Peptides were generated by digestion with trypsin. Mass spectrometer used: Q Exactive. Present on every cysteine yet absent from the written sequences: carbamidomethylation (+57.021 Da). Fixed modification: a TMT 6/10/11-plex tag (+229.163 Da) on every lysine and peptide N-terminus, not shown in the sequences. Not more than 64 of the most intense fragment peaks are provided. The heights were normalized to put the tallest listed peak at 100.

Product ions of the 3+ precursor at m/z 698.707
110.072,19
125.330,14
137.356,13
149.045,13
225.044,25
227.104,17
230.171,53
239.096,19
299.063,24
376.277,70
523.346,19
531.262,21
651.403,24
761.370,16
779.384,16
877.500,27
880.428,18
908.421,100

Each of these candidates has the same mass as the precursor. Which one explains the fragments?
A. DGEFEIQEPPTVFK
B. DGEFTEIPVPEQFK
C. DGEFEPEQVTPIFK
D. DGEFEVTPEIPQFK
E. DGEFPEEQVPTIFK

B
Matched b and y ions stand at 3 for A, 7 for B, 3 for C, 4 for D and 3 for E.

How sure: secure
Peaks accounted for: {"y(1)": 376.277, "y(2)": 523.346, "y(3)": 651.403, "y(5)": 877.500, "b(3)": 531.262, "b(5)": 779.384, "b(6)": 908.421, "b(5)-H2O": 761.370, "a(6)": 880.428, "int. PE": 227.104, "cleaved tag": 230.171}